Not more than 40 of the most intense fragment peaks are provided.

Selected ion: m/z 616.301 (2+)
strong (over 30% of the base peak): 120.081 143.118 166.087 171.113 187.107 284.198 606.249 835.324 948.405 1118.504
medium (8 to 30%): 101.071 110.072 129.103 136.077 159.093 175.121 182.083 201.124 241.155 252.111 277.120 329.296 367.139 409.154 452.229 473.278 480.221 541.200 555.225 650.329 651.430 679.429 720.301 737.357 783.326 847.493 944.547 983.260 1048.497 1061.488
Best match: LGLLDNHSSEF (99%)
Calculated mass: 1230.5881 Da | Matched intensity: 59% | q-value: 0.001 | Source protein: Lon protease homolog, mitochondrial (LONP1, P36776) | Location: 445-455 | Neutral mass: 1230.587 Da | Cleavage: one end was not made by the enzyme
Ions assigned: 110.072 [imm(H)], 120.081 [imm(F)], 143.118 [a2], 166.087 [y1], 171.113 [b2], 252.111 [internal-NH], 277.120 [y2-18], 284.198 [b3], 367.139 [internal-DNH], 409.154 [y7-18^2], 480.221 [internal-LDNH], 606.249 [y5], 720.301 [y6], 835.324 [y7], 948.405 [y8], 1048.497 [b10-18], 1061.488 [y9], 1118.504 [y10]

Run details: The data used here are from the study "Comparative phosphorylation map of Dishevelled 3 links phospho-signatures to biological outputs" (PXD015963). Sample origin: Homo sapiens. Conditions of this sample: strain: HEK293T; material: cells, anti-FLAG immunoprecipitate (DVL3 gel band); genotype: FLAG-DVL3 overexpression; treatment: TTBK2 co-expression; extract: unenriched digest. Peptides were generated by digestion with trypsin. Spectra were acquired by HCD fragmentation; the instrument was LTQ Orbitrap Elite.